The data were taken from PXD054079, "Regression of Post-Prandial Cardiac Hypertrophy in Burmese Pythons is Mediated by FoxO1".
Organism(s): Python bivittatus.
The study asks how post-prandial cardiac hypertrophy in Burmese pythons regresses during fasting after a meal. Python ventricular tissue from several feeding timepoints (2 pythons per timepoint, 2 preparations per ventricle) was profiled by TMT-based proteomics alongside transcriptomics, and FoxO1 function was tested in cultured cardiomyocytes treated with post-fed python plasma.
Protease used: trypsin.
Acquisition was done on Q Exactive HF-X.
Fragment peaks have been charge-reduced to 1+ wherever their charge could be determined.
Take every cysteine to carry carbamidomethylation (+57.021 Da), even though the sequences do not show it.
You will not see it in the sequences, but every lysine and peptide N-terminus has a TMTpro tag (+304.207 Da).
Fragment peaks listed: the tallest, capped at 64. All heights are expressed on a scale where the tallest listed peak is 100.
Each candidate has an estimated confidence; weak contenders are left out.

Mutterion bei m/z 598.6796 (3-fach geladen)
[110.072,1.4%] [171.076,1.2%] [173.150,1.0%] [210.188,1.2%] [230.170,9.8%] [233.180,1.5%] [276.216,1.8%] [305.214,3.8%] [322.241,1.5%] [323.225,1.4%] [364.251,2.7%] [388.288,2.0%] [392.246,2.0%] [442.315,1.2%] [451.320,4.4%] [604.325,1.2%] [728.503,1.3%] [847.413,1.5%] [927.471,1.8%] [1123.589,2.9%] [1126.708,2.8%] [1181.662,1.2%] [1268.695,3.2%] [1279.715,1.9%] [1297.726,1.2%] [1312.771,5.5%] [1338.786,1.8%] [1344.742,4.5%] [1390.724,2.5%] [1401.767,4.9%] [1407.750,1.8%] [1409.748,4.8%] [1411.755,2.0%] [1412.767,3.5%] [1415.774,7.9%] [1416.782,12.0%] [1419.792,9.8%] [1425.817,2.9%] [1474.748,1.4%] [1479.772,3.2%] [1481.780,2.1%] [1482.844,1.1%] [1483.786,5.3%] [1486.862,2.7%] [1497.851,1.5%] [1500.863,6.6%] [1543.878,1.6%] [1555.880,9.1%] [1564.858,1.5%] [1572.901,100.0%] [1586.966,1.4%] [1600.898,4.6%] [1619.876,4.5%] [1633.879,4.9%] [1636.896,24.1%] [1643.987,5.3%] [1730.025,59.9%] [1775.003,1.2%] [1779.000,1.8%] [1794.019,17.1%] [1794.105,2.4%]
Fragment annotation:
451.32,y1
442.32,y2²⁺
1126.71,y4
392.25,b1
1338.79,y6-CH4SO
604.33,b3-CH4SO
847.41,b5-CH4SO
1279.72,b6-CH4SO
364.25,a1
1794.02,p
305.21,cleaved tag
Rank 1: SM[+15.9949]ENEKK
Conf.: fairly high
Mods: oxidation on M2; Elemental formula: C58[13C]21H135N13[15N]6O24S; Precursor mass error: -0.3 ppm; Share of listed intensity explained: 11%; Protein: Laminin subunit alpha-4 (LAMA4, A0A9F2R0Q6); Protein positions: 1159-1165; Organism: Python bivittatus; Order taken from the database: M2-E3, N4-E5